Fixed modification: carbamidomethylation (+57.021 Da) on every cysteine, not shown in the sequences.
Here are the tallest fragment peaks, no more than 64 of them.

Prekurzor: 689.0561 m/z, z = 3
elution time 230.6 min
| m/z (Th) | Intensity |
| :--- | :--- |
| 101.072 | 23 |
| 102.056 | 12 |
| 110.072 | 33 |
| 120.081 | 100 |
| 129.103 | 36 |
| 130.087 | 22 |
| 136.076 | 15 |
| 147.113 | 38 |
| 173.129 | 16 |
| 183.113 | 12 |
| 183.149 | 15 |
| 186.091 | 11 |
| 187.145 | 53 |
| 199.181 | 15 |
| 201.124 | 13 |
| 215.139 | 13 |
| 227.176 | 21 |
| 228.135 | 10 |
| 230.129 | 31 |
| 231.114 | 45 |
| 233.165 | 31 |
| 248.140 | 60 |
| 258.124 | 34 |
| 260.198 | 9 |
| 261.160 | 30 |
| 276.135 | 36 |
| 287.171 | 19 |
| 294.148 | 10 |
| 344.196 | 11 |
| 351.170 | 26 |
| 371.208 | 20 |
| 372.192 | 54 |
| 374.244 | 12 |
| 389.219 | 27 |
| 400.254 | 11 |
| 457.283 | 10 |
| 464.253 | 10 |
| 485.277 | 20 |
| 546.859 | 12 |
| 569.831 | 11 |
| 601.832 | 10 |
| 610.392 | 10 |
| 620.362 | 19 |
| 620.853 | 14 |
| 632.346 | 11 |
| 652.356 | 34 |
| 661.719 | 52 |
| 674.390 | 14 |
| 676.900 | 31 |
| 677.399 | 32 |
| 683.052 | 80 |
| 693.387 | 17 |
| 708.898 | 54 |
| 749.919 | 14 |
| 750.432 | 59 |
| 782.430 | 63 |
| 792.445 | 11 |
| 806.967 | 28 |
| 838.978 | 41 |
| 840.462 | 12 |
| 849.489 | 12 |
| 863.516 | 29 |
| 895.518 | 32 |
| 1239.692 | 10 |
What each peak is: 101.072 [a1] | 120.081 [Imm-F] | 129.103 [y1-H2O] | 130.087 [y1-NH3] | 147.113 [y1] | 187.145 [internal LT-CO] | 199.181 [internal LL-CO] | 215.139 [internal LT] | 227.176 [internal LL] | 233.165 [internal FL-CO] | 248.140 [a2] | 258.124 [b2-H2O] | 261.160 [internal FL] | 276.135 [b2] | 287.171 [y3-CH4SO] | 294.148 [y2] | 351.170 [y3] | 371.208 [b3-H2O] | 372.192 [b3-NH3] | 374.244 [internal FLL] | 389.219 [b3] | 400.254 [y4-CH4SO] | 464.253 [y4] | 485.277 [b4-NH3] | 569.831 [y11-CH4SO²⁺] | 601.832 [y11²⁺] | 610.392 [y6-CH4SO] | 632.346 [b5-NH3] | 652.356 [y12²⁺] | 674.390 [y6] | 676.900 [y13-CH4SO²⁺] | 677.399 [y13-CH4SO²⁺ isotope] | 683.052 [p-H2O³⁺] | 708.898 [y13²⁺] | 750.432 [y14-CH4SO²⁺] | 782.430 [y14²⁺] | 792.445 [b14-H2O²⁺] | 838.978 [y15²⁺] | 849.489 [b15-NH3²⁺] | 863.516 [y16-CH4SO²⁺] | 895.518 [y16²⁺]
Peptide: QFLLFLTGSDRIPILGM[Oxidation]K [99%]
Mods: oxidation on M17
Share of listed intensity explained: 75%
Bonds covered: 11 of 17
Protein: Probable E3 ubiquitin-protein ligase HERC4 (HERC4, Q5GLZ8)
Species: Homo sapiens
Precursor neutral mass: 2064.146 Da

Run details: The biological source of the sample is Homo sapiens. The sample: material: cells; extract: HLA class I bound peptides (immunoprecipitation); fraction: SCX fraction 3. Fragmentation mode: HCD.